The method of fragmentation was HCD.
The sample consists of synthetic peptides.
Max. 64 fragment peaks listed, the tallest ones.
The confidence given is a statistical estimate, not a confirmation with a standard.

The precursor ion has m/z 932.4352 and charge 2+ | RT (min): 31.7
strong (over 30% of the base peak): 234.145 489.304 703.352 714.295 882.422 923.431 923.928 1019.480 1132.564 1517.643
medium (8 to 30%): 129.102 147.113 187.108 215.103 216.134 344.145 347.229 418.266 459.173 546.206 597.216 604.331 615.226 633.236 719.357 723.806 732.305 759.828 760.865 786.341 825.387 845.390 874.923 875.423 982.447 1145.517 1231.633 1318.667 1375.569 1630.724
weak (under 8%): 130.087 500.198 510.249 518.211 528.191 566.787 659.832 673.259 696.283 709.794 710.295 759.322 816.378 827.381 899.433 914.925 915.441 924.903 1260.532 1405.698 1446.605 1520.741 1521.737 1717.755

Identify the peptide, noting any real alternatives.
DVEDSSVIHYDDAAISK [0.99]

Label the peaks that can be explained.
- y1-H2O, 129.102
- y1-NH3, 130.087
- y1, 147.113
- a2, 187.108
- b2, 215.103
- y2-H2O, 216.134
- y2, 234.145
- b3, 344.145
- y3, 347.229
- y4, 418.266
- b4, 459.173
- y5, 489.304
- y9²⁺, 510.249
- a5, 518.211
- b5-H2O, 528.191
- b5, 546.206
- y10²⁺, 566.787
- y6, 604.331
- b6-H2O, 615.226
- b6, 633.236
- y12²⁺, 659.832
- y13²⁺, 703.352
- b7-H2O, 714.295
- y7, 719.357
- b13²⁺, 723.806
- b7, 732.305
- b14²⁺, 759.322
- b14²⁺ M+1, 759.828
- y14²⁺, 760.865
- y15-H2O²⁺, 816.378
- y15²⁺, 825.387
- b8-H2O, 827.381
- b8, 845.390
- y16²⁺, 874.923
- y16²⁺ M+1, 875.423
- y8, 882.422
- parent-H2O²⁺, 923.431
- parent-NH3²⁺, 923.928
- b9, 982.447
- y9, 1019.480
- y10, 1132.564
- b10, 1145.517
- y11, 1231.633
- b11, 1260.532
- y12, 1318.667
- b12, 1375.569
- y13, 1405.698
- b13, 1446.605
- b14, 1517.643
- b15, 1630.724
- b16, 1717.755

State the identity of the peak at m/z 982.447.
At m/z 982.447: b9, corresponding to the first 9 residues (DVEDSSVIH), charge 1+.

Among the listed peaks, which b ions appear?
b2, b3, b4, b5, b6, b7, b8, b9, b10, b11, b12, b13, b14, b15 and b16.

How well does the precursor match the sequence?
Theoretical m/z 932.4340; mass error +1.3 ppm.

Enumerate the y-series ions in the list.
y1, y2, y3, y4, y5, y6, y7, y8, y9, y10, y11, y12, y13, y14, y15 and y16.